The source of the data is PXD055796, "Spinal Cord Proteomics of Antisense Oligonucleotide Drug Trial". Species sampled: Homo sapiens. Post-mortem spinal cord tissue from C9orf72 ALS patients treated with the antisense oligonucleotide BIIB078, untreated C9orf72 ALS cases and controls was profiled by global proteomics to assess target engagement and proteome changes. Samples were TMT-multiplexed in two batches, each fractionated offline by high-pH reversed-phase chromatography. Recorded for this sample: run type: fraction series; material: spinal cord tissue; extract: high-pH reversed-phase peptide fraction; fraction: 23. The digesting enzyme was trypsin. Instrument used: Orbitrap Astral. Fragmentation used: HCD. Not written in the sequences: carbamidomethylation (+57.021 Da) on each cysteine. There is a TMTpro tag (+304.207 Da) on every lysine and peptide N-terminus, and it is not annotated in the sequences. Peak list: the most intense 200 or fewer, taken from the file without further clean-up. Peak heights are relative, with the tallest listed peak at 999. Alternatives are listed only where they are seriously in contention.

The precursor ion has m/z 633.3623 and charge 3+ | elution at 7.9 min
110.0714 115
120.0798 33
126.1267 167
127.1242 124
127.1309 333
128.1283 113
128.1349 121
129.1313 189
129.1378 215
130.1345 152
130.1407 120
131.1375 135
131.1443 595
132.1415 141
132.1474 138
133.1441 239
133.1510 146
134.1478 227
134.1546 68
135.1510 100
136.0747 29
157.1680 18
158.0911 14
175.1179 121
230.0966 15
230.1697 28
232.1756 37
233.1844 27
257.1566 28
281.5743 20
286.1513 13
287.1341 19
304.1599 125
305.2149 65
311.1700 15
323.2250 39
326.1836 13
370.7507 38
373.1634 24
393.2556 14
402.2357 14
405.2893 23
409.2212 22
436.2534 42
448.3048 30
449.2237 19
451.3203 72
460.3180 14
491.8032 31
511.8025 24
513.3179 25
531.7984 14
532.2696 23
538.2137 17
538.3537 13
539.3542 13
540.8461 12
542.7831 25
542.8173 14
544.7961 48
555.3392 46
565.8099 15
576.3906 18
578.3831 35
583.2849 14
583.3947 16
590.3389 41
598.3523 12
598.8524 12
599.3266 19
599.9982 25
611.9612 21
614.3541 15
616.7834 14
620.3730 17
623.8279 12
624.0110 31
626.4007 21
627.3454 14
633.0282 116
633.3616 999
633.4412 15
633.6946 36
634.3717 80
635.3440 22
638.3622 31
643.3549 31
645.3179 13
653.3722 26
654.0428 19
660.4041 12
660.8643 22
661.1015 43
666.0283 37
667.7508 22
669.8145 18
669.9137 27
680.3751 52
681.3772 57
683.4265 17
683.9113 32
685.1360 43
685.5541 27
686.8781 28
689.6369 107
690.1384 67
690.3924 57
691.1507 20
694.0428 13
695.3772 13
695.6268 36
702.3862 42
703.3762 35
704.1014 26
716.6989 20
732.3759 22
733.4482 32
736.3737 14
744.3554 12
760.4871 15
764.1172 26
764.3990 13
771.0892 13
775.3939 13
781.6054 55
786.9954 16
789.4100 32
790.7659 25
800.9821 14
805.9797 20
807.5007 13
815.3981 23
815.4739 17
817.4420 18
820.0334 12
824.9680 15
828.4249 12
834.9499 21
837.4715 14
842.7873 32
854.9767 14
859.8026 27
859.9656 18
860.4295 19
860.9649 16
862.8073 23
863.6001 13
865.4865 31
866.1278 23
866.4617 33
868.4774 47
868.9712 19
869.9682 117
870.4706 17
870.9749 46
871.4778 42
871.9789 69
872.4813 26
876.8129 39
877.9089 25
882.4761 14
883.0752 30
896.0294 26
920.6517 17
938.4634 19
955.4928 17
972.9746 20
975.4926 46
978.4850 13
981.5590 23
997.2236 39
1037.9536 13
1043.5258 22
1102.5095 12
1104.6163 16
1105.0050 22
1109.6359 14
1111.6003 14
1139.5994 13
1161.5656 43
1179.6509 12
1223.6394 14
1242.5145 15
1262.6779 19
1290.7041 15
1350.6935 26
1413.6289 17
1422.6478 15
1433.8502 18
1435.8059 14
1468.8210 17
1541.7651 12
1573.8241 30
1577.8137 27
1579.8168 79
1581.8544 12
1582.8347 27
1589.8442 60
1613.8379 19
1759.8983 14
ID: KWWSAVVEER
Certainty: 0.99
Chemical formula: C76[13C]14H138N18[15N]4O22 | Monoisotopic mass: 1897.0707 Da | Intensity explained: 54% | Cleavages seen: 8 of 9 | Protein match: Protein 4.2 (EPB42, P16452) | Location: 88-97 | Precursor neutral mass: 1897.065 Da | Residues whose order the peaks leave open: A5-V6
Identified fragments: 175.1179 [y1] | 304.1599 [y2] | 532.2696 [y4] | 702.3862 [y6] | 789.4100 [y7] | 975.4926 [y8] | 1161.5656 [y9] | 555.3392 [b3^2] | 598.8524 [b4^2] | 683.9113 [b6^2] | 733.4482 [b7^2] | 158.0911 [y1-NH3] | 286.1513 [y2-H2O] | 287.1341 [y2-NH3] | 590.3389 [b4-NH3^2] | 633.3616 [precursor^3] | 305.2149 [tag ion] | 126.1267 [tag reporter] | 127.1242 [tag reporter] | 127.1309 [tag reporter] | 128.1283 [tag reporter] | 128.1349 [tag reporter] | 129.1313 [tag reporter] | 129.1378 [tag reporter] | 130.1345 [tag reporter] | 130.1407 [tag reporter] | 131.1375 [tag reporter] | 131.1443 [tag reporter] | 132.1415 [tag reporter] | 132.1474 [tag reporter] | 133.1441 [tag reporter] | 133.1510 [tag reporter] | 134.1478 [tag reporter] | 134.1546 [tag reporter] | 135.1510 [tag reporter] | 633.6946 [precursor^3 isotope]